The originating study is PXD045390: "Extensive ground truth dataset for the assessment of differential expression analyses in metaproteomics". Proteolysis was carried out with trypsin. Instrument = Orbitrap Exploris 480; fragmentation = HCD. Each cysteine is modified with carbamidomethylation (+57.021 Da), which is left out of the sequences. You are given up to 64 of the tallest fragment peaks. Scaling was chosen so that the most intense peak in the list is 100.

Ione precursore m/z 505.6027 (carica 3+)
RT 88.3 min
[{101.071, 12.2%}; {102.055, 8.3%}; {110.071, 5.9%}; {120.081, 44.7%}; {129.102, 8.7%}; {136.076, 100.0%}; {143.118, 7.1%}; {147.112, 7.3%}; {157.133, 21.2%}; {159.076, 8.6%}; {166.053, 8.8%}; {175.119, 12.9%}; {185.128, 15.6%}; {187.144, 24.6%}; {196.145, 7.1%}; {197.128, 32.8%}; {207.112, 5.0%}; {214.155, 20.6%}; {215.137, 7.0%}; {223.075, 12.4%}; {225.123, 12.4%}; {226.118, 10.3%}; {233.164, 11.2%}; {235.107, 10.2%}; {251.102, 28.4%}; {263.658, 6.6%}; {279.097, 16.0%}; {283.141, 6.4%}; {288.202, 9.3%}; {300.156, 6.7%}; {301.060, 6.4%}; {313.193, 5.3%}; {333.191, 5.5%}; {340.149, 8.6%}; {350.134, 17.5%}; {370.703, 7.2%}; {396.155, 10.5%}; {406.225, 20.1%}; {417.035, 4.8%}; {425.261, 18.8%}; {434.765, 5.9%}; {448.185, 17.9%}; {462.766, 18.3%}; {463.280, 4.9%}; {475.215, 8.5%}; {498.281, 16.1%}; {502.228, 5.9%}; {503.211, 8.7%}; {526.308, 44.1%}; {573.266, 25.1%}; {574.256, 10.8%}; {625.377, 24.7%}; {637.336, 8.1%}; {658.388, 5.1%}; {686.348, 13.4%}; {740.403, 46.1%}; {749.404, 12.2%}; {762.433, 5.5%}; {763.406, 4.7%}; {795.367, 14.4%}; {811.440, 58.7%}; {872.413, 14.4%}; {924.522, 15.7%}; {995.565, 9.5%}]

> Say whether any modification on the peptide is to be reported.
No, there is none to report.

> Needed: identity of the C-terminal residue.
R (arginine).

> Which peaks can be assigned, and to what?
[(175.119, "y1+ +R"), (288.202, "y2+ +L"), (425.261, "y3+ +H"), (526.308, "y4+ +T"), (263.658, "y4++"), (625.377, "y5+ +V"), (313.193, "y5++"), (740.403, "y6+ +D"), (370.703, "y6++"), (811.440, "y7+ +A"), (406.225, "y7++"), (924.522, "y8+ +L"), (462.766, "y8++"), (995.565, "y9+ +A"), (498.281, "y9++"), (637.336, "y11++ +DY"), (225.123, "b2-NH3+"), (340.149, "b3-NH3+"), (502.228, "b4-H2O+"), (503.211, "b4-NH3+"), (573.266, "b5-H2O+"), (574.256, "b5-NH3+"), (686.348, "b6-H2O+"), (872.413, "b8-H2O+"), (101.071, "a1+"), (214.155, "a2+"), (157.133, "internal AL-CO"), (185.128, "internal AL"), (207.112, "internal YA-CO"), (235.107, "internal YA"), (251.102, "internal DY-CO"), (279.097, "internal DY"), (300.156, "internal LAD"), (350.134, "internal DYA"), (110.071, "Imm-H"), (136.076, "Imm-Y")]

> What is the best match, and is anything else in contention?
QLDYALADVTHLR
Probability: 99%
Competing matches: -

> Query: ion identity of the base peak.
Ion Imm-Y is the peak at m/z 136.076: the immonium ion of tyrosine.

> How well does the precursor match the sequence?
Compared with the calculated m/z (505.6036), the error amounts to -1.7 ppm.